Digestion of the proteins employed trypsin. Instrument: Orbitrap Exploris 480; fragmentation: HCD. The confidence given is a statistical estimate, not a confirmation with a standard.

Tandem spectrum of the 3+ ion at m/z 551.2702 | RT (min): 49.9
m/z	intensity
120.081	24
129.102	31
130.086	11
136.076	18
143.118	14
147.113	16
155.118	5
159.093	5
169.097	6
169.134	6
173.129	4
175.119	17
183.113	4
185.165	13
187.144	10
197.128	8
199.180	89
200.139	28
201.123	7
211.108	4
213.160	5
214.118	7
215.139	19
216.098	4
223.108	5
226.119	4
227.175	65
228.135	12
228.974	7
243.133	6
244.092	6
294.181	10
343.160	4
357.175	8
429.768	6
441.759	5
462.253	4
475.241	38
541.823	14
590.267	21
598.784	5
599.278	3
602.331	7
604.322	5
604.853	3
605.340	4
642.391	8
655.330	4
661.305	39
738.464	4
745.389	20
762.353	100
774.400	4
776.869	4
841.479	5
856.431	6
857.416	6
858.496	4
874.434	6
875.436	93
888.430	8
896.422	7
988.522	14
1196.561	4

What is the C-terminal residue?
It is lysine (K).

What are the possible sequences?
{"VNELGDKYEYFFK": "99%"}

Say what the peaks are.
120.081: immonium F, 129.102: y1-H2O, 130.086: y1-NH3, 136.076: immonium Y, 147.113: y1, 214.118: b2, 294.181: y2, 343.160: b3, 590.267: y9-NH3(2+), 598.784: y9(2+), 604.322: y4, 655.330: y10(2+), 776.869: y12(2+), 896.422: y6, 1196.561: y9
Another precursor seems to contribute: LLITADGGWR [z=2] - 175.119: y1, 227.175: b2, 475.241: y4, 661.305: y6, 762.353: y7, 875.436: y8, 988.522: y9